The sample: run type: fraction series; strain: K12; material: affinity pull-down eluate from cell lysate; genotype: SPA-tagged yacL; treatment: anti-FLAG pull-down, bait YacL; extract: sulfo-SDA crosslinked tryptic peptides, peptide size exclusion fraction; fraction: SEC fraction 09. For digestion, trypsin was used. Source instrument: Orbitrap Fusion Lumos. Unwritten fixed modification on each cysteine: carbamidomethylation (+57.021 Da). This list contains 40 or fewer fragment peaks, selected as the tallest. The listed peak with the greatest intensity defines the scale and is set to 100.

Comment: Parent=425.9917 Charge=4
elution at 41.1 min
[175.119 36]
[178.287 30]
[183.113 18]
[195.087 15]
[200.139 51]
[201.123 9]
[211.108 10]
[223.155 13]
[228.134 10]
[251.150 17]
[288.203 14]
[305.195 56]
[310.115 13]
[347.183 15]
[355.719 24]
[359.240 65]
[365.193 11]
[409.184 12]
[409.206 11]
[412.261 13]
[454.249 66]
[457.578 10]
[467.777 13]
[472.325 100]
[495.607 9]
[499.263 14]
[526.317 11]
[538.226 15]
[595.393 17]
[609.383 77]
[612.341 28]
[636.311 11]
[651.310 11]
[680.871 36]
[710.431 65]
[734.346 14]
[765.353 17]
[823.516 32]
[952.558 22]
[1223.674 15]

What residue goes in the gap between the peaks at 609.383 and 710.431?
Difference 101.048, in line with threonine (T) (residue mass 101.048).

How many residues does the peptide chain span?
Length: 15 residues.

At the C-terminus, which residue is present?
It is arginine (R).

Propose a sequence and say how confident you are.
- LNIHGDVELTHLAIR	0.99

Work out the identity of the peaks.
m/z 175.119: y1
m/z 288.203: y2
m/z 359.240: y3
m/z 472.325: y4
m/z 609.383: y5
m/z 305.195: y5++
m/z 710.431: y6
m/z 355.719: y6++
m/z 823.516: y7
m/z 412.261: y7++
m/z 952.558: y8
m/z 526.317: y9++
m/z 1223.674: y11
m/z 612.341: y11++
m/z 680.871: y12++
m/z 454.249: y12+++
m/z 228.134: b2
m/z 467.777: y8-H2O++
m/z 211.108: b2-NH3
m/z 200.139: a2
m/z 195.087: int HG
m/z 223.155: int IH-CO
m/z 251.150: int IH
m/z 310.115: int HGD
m/z 365.193: int NIH
m/z 409.184: int HGDV